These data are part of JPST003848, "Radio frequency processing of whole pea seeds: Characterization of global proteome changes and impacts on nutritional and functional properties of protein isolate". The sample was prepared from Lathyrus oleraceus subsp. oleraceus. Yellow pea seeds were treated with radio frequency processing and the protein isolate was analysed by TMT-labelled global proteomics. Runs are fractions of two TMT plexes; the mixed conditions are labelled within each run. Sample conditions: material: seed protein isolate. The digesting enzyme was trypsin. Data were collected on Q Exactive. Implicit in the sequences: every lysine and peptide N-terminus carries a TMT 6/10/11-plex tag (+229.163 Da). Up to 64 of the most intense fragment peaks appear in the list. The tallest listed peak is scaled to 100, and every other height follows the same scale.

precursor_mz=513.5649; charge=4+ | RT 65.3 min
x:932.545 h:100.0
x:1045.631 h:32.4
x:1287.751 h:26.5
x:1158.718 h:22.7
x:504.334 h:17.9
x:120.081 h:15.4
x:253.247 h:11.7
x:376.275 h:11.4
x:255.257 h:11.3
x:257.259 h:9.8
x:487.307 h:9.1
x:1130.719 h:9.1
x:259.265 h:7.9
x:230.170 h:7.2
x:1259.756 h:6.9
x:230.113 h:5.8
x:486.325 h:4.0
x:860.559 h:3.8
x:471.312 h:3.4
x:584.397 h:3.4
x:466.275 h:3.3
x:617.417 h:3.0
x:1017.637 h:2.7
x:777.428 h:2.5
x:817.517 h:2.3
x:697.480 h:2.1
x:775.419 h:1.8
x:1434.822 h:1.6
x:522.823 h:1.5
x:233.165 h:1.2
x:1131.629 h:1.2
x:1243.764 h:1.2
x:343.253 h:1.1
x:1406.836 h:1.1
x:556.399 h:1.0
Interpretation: TKEDIIEFIQK (confidence 99%)
Mods: only the fixed ones | Elemental formula: C86[13C]12H162N17[15N]3O26 | Intensity explained: 79% | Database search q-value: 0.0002 | Order taken from the database: T1-E3
Assignments:
b4: 932.545
b5: 1045.631
b7: 1287.751
b6: 1158.718
y2: 504.334
F immonium: 120.081
y1: 376.275
y2-NH3: 487.307
a6: 1130.719
whole tag: 230.170
a7: 1259.756
y2-H2O: 486.325
y3: 617.417
a5: 1017.637
b3: 817.517
b8: 1434.822
a8: 1406.836